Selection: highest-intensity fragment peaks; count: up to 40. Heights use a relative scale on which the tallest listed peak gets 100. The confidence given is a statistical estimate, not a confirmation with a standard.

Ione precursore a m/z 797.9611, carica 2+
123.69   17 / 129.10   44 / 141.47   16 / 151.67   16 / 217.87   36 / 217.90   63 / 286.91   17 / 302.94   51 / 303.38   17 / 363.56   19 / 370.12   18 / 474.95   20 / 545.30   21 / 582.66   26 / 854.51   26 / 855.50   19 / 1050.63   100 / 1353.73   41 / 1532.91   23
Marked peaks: 1050.63 (y10); 1353.73 (y13); 854.51 (y8); 545.30 (b5)
Suggested sequence: KISSEPVPGEIIAVR (confidence 0.60)
Measured neutral mass: 1593.908 Da

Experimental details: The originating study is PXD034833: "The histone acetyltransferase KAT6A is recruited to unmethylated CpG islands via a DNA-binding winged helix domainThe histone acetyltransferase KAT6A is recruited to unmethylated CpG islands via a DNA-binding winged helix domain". The biological source of the sample is Homo sapiens. Sample details: strain: HEK293; material: cells; extract: FLAG immunoprecipitation. Protein digestion was performed with trypsin. Run on Q Exactive HF, fragmented with HCD.